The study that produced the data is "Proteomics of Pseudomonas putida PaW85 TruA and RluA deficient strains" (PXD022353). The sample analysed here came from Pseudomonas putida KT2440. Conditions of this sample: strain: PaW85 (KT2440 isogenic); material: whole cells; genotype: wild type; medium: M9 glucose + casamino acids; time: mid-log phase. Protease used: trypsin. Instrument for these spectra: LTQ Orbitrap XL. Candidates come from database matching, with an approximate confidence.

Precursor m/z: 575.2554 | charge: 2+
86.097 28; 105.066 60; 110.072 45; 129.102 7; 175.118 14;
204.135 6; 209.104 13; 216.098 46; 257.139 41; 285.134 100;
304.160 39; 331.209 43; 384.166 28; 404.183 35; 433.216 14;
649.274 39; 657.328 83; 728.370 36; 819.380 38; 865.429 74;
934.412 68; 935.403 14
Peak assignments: 934.41 = y8 | 216.10 = b2 | 649.27 = y5 | 304.16 = y2 | 819.38 = y7 | 86.10 = imm(L/I) | 175.12 = y1
Best hit: SQDGLTEDER
Chance of being right: 99%
Elemental formula: C44H72N14O22
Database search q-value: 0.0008
Protein's organism: Pseudomonas putida
Residues the ladder does not order: S1-Q2, G4-L5, T6-D8